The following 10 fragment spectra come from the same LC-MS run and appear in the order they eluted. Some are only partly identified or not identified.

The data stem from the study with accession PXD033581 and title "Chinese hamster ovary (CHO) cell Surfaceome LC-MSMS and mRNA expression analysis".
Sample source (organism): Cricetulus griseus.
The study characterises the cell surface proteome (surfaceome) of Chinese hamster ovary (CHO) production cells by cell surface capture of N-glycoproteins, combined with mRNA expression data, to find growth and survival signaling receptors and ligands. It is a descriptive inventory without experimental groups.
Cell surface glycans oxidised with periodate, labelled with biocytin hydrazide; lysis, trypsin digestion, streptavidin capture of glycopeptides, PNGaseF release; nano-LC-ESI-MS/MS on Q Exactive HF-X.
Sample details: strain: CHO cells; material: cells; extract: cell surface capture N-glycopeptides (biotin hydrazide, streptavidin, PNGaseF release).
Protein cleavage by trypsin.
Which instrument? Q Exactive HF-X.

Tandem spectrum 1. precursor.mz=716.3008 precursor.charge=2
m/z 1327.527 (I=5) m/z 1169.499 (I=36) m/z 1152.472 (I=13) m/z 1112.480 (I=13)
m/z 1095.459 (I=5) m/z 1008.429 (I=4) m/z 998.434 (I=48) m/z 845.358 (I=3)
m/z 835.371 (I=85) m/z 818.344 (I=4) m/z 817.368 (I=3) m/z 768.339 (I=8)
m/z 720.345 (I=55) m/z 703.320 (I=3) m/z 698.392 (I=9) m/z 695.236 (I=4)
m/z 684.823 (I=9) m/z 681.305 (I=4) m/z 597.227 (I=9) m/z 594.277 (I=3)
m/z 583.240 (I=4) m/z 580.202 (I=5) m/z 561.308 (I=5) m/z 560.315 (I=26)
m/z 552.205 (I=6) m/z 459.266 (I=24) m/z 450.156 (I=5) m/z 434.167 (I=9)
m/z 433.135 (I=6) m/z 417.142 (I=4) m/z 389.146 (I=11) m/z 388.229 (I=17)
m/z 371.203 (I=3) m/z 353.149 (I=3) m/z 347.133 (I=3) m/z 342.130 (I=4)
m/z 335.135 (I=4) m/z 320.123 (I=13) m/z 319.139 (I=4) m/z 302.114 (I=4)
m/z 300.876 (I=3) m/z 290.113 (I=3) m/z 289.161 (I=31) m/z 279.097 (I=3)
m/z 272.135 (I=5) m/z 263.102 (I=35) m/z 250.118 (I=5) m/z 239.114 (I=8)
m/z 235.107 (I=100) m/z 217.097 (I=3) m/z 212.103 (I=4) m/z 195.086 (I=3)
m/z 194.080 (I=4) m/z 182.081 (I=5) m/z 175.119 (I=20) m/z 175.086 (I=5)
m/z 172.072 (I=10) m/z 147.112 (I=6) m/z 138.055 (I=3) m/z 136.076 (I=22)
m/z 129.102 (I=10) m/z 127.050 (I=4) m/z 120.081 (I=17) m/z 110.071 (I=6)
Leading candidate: DFGNYNC[+58.0055]TAVNR (prob. 0.90)
Neutral mass: 1430.587 Da
Explained peaks:
120.08  Imm-F
136.08  Imm-Y
172.07  internal-GN
175.12  y1
235.11  a2
263.10  b2
272.14  y2-NH3
289.16  y2
302.11  b3-H2O
319.14  internal-FGN
320.12  b3
335.14  internal-GNY
371.20  y3-NH3
388.23  y3
417.14  b4-NH3
434.17  b4
459.27  y4
560.32  y5
580.20  b5-NH3
597.23  b5
703.32  y6-H2O
817.37  y7-H2O
818.34  y7-NH3
835.37  y7
998.43  y8
1095.46  y9-NH3
1112.48  y9
1152.47  y10-NH3
1169.50  y10

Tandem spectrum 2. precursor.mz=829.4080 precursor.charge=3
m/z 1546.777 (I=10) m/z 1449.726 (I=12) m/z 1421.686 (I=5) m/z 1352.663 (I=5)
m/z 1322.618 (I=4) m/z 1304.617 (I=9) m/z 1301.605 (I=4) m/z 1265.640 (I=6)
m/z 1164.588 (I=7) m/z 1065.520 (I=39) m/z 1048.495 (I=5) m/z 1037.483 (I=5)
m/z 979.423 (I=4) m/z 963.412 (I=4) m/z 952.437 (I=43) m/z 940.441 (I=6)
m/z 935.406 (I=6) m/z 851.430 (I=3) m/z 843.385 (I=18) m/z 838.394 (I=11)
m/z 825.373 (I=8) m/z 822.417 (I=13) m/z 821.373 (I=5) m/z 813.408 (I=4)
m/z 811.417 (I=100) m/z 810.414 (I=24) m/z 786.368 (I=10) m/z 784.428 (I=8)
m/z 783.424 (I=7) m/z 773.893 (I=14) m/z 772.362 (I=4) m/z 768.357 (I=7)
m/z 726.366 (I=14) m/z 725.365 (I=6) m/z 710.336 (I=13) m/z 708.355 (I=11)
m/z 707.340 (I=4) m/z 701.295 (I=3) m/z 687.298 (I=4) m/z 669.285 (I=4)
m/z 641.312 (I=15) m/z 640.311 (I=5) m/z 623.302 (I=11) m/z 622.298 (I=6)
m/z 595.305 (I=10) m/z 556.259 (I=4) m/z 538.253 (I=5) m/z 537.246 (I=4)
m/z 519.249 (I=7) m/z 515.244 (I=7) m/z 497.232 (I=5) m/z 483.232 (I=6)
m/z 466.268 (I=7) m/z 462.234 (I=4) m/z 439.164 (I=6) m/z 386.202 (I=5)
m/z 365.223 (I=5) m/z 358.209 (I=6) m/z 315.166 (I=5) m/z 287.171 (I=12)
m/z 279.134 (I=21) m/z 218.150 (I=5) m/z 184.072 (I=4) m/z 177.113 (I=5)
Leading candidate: GSGIAEGDVGPPPSTVINQN[Deamidated]ETFAK (prob. 0.99)
Elemental formula: C107H168N28O40
Monoisotopic mass: 2485.1973 Da
Cleavages seen: 19 of 24
Neutral mass: 2485.202 Da
Order not fixed by the main ion series: G1-I4, G7-D8, A24-K25
Explained peaks:
184.07  b3-H2O
218.15  y2
287.17  a4
315.17  b4
358.21  a5
365.22  y3
386.20  b5
466.27  y4
497.23  b6-H2O
515.24  b6
595.31  y5
669.29  b8-H2O
687.30  b8
710.34  y6
725.37  y13 2+
768.36  b9-H2O
773.89  y14 2+
786.37  b9
813.41  y15-H2O 2+
821.37  y7-NH3
822.42  y15 2+
825.37  b10-H2O
838.39  y7
843.39  b10
935.41  y8-NH3
940.44  b11
952.44  y8
1037.48  b12
1048.50  y9-NH3
1065.52  y9
1164.59  y10
1265.64  y11
1304.62  b15-H2O
1322.62  b15
1352.66  y12
1421.69  b16
1449.73  y13
1546.78  y14

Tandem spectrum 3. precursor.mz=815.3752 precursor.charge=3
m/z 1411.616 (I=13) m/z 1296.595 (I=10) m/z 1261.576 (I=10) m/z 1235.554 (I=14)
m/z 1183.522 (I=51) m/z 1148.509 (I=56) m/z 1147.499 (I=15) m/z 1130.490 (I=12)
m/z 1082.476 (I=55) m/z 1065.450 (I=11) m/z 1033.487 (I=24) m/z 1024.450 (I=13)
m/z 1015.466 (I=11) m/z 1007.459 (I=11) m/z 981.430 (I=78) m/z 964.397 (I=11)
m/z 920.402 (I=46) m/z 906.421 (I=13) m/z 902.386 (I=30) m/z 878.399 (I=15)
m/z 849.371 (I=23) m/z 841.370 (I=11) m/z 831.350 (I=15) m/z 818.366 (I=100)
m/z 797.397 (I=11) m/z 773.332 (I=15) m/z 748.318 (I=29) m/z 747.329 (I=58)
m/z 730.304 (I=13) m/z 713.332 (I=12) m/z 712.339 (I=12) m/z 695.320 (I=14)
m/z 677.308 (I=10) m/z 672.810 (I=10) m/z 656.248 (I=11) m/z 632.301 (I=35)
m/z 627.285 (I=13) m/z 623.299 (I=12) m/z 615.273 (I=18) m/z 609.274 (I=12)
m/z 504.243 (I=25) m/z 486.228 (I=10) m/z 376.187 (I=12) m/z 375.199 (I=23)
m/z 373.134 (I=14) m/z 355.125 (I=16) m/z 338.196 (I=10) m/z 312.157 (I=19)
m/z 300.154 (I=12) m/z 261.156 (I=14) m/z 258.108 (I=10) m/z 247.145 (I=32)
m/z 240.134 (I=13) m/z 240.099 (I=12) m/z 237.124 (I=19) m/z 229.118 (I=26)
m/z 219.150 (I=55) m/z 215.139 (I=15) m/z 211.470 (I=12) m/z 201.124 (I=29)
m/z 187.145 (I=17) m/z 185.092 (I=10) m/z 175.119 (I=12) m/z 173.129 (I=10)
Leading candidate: FVEQN[Deamidated]ETAIN[Deamidated]ITTYADQENNK (prob. 0.95)
Elemental formula: C104H158N26O42
Monoisotopic mass: 2443.1027 Da
Cleavages seen: 16 of 20
Neutral mass: 2443.104 Da
Order not fixed by the main ion series: F1-V2, N5-E6, Q17-E18, N20-K21
Explained peaks:
187.15  internal-IT-CO
201.12  internal-VE-CO
215.14  internal-IT
219.15  a2
229.12  internal-VE
240.10  internal-EQ-H2O
247.15  b2
258.11  internal-EQ
261.16  y2
300.15  internal-AIN[Deamidated]
355.13  internal-EQN[Deamidated]-H2O
373.13  internal-EQN[Deamidated]
375.20  y3
376.19  b3
486.23  b4-H2O
504.24  b4
615.27  y5-NH3
632.30  y5
730.30  b6-H2O
747.33  y6
748.32  b6
818.37  y7
831.35  b7-H2O
849.37  b7
902.39  b8-H2O
920.40  b8
964.40  y8-NH3
981.43  y8
1015.47  b9-H2O
1033.49  b9
1065.45  y9-NH3
1082.48  y9
1130.49  b10-H2O
1148.51  b10
1183.52  y10
1296.60  y11

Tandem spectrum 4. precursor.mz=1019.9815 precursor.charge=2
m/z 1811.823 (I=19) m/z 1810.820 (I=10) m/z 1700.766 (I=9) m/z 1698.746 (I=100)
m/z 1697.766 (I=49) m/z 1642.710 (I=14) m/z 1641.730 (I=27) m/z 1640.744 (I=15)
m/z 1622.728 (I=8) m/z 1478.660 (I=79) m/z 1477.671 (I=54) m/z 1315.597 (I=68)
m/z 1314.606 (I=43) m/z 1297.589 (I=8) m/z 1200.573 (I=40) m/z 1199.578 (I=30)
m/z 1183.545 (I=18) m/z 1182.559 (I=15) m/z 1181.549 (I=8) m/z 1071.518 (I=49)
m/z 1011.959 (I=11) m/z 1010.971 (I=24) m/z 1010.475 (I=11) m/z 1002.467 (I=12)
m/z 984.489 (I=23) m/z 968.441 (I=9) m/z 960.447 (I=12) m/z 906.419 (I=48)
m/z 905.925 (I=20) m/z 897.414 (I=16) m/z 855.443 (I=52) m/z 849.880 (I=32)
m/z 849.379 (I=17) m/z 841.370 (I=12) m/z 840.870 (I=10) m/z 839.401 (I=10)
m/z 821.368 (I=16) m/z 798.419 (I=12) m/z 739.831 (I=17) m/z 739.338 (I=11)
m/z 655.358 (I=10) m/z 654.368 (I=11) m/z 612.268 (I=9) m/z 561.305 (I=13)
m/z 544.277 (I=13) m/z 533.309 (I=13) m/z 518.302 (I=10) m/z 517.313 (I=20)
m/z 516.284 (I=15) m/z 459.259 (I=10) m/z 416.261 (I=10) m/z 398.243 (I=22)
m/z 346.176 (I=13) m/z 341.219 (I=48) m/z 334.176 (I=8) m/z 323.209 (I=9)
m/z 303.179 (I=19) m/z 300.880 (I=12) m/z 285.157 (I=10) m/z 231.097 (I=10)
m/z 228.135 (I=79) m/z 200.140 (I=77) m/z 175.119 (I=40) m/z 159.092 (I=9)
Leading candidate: NLLGYYN[Deamidated]Q[Deamidated]SEGGSHTIQR (prob. 0.98)
Elemental formula: C87H131N25O32
Monoisotopic mass: 2037.9392 Da
Cleavages seen: 15 of 17
Neutral mass: 2037.948 Da
Order not fixed by the main ion series: N1-L2, G12-S13
Explained peaks:
175.12  y1
200.14  a2
228.14  b2
303.18  y2
323.21  b3-H2O
334.18  internal-LGY
341.22  b3
398.24  b4
416.26  y3
517.31  y4
533.31  a5
544.28  b5-NH3
561.31  b5
654.37  y5
739.83  y13 2+
798.42  y7
821.37  y14 2+
839.40  b7
840.87  y15-H2O 2+
841.37  y15-NH3 2+
849.88  y15 2+
855.44  y8
897.41  y16-H2O 2+
906.42  y16 2+
968.44  b8
984.49  y9
1010.97  precursor-H2O 2+
1071.52  y10
1182.56  y11-H2O
1183.55  y11-NH3
1200.57  y11
1297.59  y12-H2O
1315.60  y12
1478.66  y13
1641.73  y14
1698.75  y15
1811.82  y16

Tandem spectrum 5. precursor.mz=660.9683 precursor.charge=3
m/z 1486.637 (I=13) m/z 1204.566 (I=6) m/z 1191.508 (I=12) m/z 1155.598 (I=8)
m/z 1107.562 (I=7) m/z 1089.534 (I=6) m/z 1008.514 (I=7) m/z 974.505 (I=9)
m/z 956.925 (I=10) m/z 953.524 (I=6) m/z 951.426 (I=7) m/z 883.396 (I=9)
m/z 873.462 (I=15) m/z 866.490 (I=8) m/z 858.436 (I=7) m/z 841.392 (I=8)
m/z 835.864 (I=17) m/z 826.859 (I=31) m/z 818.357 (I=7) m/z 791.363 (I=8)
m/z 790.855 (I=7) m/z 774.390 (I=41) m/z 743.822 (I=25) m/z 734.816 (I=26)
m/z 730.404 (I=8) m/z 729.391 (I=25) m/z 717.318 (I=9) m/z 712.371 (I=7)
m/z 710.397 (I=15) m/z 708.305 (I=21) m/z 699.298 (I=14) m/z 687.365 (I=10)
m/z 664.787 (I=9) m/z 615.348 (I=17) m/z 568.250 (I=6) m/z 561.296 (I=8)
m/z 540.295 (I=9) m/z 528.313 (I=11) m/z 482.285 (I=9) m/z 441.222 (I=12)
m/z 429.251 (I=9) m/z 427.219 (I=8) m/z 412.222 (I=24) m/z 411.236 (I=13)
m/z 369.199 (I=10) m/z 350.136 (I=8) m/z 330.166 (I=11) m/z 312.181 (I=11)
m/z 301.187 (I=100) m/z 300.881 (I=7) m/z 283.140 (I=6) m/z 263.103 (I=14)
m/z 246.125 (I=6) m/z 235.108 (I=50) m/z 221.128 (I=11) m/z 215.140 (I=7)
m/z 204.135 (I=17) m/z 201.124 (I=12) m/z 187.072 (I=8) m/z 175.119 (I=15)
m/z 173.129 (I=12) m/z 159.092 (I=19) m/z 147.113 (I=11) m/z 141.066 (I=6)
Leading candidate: AN[Deamidated]ITFNDN[Deamidated]DTVSFVEHR (prob. 0.85); else AN[Deamidated]ITFN[Deamidated]DNDTVSFVEHR (prob. 0.10)
Elemental formula: C85H125N23O32
Monoisotopic mass: 1979.8861 Da
Cleavages seen: 14 of 16
Neutral mass: 1979.883 Da
Order not fixed by the main ion series: A1-N2, N6-D7
Explained peaks (best match):
175.12  y1
187.07  b2
312.18  y2
330.17  internal-N[Deamidated]IT
441.22  y3
540.30  y4
687.37  y5
708.31  y12-H2O 2+
717.32  y12 2+
774.39  y6
790.86  y13 2+
791.36  y13 2+ isotope
841.39  y14 2+
873.46  y7
974.51  y8
1089.53  y9
1204.57  y10

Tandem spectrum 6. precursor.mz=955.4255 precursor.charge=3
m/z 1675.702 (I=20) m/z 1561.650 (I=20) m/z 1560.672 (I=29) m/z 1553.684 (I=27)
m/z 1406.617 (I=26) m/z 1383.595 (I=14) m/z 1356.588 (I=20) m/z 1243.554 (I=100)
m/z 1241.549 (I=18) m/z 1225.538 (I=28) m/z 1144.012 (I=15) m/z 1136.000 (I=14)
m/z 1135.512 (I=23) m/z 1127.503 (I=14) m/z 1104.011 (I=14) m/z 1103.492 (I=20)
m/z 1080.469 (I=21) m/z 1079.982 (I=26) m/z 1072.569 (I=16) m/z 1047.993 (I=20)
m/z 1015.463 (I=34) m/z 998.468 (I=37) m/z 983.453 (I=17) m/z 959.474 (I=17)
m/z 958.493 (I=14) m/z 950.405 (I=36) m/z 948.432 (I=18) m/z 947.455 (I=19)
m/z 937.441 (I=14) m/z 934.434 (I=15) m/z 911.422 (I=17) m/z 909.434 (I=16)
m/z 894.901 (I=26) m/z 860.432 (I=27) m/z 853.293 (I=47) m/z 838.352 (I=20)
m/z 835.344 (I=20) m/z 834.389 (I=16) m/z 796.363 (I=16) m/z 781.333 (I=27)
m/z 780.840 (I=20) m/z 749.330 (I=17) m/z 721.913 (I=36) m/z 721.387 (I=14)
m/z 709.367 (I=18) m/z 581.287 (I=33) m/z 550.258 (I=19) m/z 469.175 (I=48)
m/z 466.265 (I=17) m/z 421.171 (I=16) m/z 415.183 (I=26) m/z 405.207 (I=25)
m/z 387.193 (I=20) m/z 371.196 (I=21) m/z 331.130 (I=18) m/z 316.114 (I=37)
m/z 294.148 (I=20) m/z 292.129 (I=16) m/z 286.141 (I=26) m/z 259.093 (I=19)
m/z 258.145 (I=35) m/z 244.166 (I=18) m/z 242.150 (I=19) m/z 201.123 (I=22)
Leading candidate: VGEEYQELQLDGFDNESSN[Deamidated]KTWM[Oxidation]K (prob. 0.95)
Elemental formula: C123H182N30O47S
Monoisotopic mass: 2863.2494 Da
Cleavages seen: 16 of 23
Neutral mass: 2863.255 Da
Order not fixed by the main ion series: V1-E3, G12-F13, S18-N19, K20-W22, M23-K24
Explained peaks:
258.15  a3
286.14  b3
294.15  y2
316.11  internal-GEE
415.18  b4
421.17  internal-EYQ
709.37  y5
780.84  y13 2+
835.34  b7
838.35  y14 2+
894.90  y15 2+
911.42  y7
948.43  b8
950.41  y16-NH3 2+
998.47  y8
1015.46  y17 2+
1047.99  y18-CH4SO 2+
1079.98  y18 2+
1127.50  y9
1135.51  y19-NH3 2+
1144.01  y19 2+
1225.54  y20 2+
1241.55  y10
1356.59  y11
1560.67  y13
1675.70  y14

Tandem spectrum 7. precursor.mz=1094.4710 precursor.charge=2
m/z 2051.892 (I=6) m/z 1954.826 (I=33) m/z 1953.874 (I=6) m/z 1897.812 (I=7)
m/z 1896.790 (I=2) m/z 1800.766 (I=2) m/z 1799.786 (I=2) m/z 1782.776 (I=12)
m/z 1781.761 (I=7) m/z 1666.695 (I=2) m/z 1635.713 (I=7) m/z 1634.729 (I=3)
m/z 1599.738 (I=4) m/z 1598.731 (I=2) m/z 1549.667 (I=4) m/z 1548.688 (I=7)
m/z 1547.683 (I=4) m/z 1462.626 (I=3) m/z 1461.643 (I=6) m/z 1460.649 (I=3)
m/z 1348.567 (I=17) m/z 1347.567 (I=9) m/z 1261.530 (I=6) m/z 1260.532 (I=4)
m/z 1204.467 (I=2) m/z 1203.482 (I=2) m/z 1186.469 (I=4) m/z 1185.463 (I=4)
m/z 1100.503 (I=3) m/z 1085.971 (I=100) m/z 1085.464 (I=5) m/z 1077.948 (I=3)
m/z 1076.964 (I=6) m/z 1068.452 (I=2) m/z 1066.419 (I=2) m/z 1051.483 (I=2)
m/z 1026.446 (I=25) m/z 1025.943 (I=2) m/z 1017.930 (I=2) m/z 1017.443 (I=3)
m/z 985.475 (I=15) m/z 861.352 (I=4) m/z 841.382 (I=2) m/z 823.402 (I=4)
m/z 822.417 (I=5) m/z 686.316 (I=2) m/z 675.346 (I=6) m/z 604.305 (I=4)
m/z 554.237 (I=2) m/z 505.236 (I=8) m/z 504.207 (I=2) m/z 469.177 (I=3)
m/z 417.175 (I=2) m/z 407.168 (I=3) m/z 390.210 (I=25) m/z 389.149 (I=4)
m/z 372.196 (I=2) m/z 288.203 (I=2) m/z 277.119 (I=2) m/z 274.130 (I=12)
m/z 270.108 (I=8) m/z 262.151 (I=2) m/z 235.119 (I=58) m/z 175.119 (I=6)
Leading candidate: HPGNFSSLSC[+58.0055]DYFAVN[+0.9840]QSR (prob. 0.90)
Neutral mass: 2186.927 Da
Explained peaks:
175.12  y1
235.12  b2
262.15  y2
274.13  b3-H2O
372.20  y3-H2O
389.15  b4-NH3
390.21  y3
505.24  y4
604.31  y5
675.35  y6
822.42  y7
985.48  y8
1017.44  y18-NH3 2+
1025.94  y18 2+
1085.46  precursor-H2O 2+
1085.97  precursor-NH3 2+
1100.50  y9
1185.46  b11-H2O
1186.47  b11-NH3
1203.48  b11
1261.53  y10
1348.57  y11
1461.64  y12
1548.69  y13
1635.71  y14
1666.70  b15-NH3
1782.78  y15
1896.79  y16

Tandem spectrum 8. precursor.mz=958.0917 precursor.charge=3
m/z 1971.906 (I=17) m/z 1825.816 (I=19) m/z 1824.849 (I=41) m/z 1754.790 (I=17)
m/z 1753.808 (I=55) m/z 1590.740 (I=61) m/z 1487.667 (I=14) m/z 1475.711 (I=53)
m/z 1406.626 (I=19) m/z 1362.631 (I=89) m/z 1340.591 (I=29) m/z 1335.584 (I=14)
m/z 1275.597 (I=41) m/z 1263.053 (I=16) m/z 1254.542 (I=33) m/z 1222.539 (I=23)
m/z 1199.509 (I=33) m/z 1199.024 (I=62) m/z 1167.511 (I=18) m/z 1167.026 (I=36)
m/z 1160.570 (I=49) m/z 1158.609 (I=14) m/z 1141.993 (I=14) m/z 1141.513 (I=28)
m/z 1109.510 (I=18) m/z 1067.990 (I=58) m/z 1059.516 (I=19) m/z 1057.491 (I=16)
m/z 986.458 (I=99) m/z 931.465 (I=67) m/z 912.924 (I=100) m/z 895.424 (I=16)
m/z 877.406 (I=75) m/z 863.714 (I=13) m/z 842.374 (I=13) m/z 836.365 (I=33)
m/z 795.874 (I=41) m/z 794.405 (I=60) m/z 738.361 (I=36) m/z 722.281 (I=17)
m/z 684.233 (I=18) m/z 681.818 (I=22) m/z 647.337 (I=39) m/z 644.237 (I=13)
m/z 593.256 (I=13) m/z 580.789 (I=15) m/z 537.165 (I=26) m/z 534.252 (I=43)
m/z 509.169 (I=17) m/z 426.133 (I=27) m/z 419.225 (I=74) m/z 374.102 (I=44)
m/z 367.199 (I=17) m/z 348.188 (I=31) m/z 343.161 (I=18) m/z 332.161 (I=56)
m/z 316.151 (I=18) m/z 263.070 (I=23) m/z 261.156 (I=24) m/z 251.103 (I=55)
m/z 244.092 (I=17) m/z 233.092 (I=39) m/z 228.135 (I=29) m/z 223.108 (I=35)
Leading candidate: YSVQDM[Oxidation]YFAYNLSDTQHFLNASNK (prob. 0.60); else anything else (prob. 0.40)
Neutral mass: 2871.253 Da
Explained peaks:
223.11  a2
233.09  b2-H2O
251.10  b2
261.16  y2
332.16  b3-H2O
348.19  y3
419.23  y4
593.26  b5
722.28  b6-H2O
1254.54  b21-NH3 2+
1263.05  b21 2+

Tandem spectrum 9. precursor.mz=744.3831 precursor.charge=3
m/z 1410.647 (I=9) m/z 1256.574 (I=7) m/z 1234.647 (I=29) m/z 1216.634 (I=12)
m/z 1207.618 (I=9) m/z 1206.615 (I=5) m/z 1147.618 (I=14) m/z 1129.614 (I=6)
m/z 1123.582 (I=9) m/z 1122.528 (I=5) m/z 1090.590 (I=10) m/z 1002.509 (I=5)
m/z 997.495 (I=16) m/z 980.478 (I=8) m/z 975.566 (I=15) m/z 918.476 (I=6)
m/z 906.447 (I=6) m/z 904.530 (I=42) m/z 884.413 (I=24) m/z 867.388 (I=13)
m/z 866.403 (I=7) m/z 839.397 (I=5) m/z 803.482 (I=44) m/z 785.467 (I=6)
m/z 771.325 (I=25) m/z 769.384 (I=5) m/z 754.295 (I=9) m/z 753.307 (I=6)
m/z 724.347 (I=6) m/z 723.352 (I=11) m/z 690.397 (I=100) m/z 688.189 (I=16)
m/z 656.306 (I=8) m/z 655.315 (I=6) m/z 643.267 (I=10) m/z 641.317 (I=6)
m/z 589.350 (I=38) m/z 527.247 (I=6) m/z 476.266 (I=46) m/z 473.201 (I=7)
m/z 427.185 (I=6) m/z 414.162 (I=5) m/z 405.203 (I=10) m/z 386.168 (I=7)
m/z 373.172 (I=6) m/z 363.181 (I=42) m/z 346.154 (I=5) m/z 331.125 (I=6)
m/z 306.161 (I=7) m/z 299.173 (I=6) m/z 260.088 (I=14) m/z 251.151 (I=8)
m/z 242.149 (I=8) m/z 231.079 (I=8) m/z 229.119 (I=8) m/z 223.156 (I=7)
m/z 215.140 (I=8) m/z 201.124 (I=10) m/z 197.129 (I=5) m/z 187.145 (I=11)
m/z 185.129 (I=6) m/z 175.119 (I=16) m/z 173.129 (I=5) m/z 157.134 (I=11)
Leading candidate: LDN[Deamidated]GNQQLLSGN[Deamidated]ATLTLIGMR (prob. 0.80); else LDNGN[Deamidated]QQLLSGN[Deamidated]ATLTLIGMR (prob. 0.20)
Neutral mass: 2230.127 Da
Explained peaks (best match):
175.12  y1
187.15  internal-TL-CO
197.13  internal-TL-H2O
201.12  a2
215.14  internal-TL
229.12  b2
242.15  internal-QL
260.09  internal-SGN[Deamidated]
306.16  y2
331.13  internal-SGN[Deamidated]A
346.15  y3-NH3
363.18  y3
373.17  internal-LSGN[Deamidated]
476.27  y4
589.35  y5
643.27  b6
690.40  y6
754.30  b7-NH3
771.33  b7
785.47  y7-H2O
803.48  y7
866.40  b8-H2O
867.39  b8-NH3
884.41  b8
904.53  y8
975.57  y9
980.48  b9-NH3
997.50  b9
1090.59  y10
1129.61  y11-H2O
1147.62  y11
1216.63  y12-H2O
1234.65  y12
1256.57  b12
1410.65  b14-H2O

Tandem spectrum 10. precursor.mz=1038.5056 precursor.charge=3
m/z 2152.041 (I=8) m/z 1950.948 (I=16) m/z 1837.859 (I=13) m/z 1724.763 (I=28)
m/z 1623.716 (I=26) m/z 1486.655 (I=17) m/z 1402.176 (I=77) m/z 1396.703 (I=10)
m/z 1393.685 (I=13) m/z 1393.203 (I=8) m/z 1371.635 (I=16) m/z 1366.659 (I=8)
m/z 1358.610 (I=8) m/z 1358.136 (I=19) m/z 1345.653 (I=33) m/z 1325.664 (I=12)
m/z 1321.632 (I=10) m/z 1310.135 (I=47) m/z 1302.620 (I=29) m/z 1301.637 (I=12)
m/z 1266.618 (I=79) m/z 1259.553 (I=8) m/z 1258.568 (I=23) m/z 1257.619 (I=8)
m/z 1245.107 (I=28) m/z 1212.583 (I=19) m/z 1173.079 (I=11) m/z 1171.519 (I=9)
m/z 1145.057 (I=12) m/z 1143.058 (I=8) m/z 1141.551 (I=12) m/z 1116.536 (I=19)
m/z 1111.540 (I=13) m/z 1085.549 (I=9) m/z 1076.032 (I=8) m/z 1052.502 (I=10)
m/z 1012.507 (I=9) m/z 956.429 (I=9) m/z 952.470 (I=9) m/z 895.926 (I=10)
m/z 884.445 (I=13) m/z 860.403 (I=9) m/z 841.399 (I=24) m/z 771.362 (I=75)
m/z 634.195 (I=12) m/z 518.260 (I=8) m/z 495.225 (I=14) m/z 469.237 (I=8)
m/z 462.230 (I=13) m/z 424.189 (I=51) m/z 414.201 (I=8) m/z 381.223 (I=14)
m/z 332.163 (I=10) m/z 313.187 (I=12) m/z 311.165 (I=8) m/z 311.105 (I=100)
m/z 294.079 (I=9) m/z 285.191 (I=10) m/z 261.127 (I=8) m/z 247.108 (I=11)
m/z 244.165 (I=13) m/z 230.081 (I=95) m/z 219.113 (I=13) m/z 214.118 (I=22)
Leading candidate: YM[+15.9949]LASPNVASILLTHN[+0.9840]LSNTNSC[+58.0055]NVHPK (prob. 0.90)
Neutral mass: 3112.495 Da
Explained peaks:
214.12  internal-NV
244.17  y2
247.11  b2-CH4SO
261.13  internal-M[+15.9949]L
311.11  b2
332.16  internal-M[+15.9949]LA
381.22  y3
424.19  b3
469.24  internal-PNVAS
495.23  b4
518.26  b5-CH4SO
956.43  y8
1076.03  y19 2+
1111.54  y20 2+
1171.52  y10
1257.62  y23-H2O 2+
1258.57  y11
1266.62  y23 2+
1301.64  y24-NH3 2+
1310.14  y24 2+
1345.65  y25 2+
1358.14  b25-H2O 2+
1358.61  b25-NH3 2+
1371.64  y12
1393.20  y26-H2O 2+
1393.69  y26-NH3 2+
1486.66  y13
1623.72  y14
1724.76  y15
1837.86  y16
1950.95  y17